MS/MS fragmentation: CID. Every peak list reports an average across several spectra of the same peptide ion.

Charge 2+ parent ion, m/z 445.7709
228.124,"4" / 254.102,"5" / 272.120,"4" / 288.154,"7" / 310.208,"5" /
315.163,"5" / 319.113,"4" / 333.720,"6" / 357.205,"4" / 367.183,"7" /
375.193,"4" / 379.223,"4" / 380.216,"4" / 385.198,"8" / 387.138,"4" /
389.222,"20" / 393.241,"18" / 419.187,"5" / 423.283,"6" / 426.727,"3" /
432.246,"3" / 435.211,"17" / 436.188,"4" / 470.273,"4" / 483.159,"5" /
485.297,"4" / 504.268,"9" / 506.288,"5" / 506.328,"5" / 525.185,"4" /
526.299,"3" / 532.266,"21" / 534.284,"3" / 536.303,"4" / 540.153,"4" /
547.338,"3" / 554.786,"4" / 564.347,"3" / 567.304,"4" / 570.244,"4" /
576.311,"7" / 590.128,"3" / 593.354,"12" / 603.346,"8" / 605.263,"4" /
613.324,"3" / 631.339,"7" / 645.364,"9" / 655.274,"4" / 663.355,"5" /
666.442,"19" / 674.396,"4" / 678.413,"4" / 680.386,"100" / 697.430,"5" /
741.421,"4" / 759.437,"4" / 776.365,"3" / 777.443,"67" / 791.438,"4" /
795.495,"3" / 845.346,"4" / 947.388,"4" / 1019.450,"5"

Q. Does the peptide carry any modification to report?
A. No reportable modification.

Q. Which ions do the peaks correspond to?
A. y3 +FVK (393.241), y4 +I (506.328), y5 +S (593.354), y6 +S (680.386), y7 +P (777.443), y7 2+ (389.222), b4 (385.198), b6 +IF (645.364), y5-NH3 (576.311), y6-NH3 (663.355), y7-H2O (759.437), y7-H2O 2+ (380.216), b4-H2O (367.183), a4 (357.205), PSS internal (272.120), SSI internal (288.154), SSIF internal (435.211), PSSIF internal (532.266), PSSIFV internal (631.339)

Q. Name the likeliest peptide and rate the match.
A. IPSSIFVK
Estimated confidence: 0.99

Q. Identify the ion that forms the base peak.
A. What appears at m/z 680.386 is y6, namely the last 6 residues (SSIFVK), charge 1+.

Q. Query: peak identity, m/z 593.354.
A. m/z 593.354 represents y5, namely the last 5 residues (SIFVK), charge 1+.

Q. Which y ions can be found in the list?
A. y3, y4, y5, y6 and y7.

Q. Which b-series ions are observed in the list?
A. b4 and b6.